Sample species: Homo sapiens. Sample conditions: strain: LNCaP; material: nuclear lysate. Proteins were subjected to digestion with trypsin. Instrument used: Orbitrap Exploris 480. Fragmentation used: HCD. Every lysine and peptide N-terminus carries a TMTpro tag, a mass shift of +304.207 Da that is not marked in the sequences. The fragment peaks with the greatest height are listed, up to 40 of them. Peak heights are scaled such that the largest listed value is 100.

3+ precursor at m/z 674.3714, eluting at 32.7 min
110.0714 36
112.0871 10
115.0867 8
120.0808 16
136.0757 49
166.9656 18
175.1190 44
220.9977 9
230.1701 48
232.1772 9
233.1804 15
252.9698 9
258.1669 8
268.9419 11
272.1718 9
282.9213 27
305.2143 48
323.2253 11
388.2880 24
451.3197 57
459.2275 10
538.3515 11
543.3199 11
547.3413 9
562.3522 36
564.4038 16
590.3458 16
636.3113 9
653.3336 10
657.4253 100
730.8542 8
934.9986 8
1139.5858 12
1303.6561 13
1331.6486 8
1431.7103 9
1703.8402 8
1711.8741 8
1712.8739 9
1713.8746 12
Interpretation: SRAEAESMYQIK
Reliability: 60%
Close rivals: something unlisted, probability 40%
Peak labels: 451.3197 y1, 564.4038 y2, 112.0871 R-NH3 immonium, 136.0757 Y immonium, 305.2143 tag ion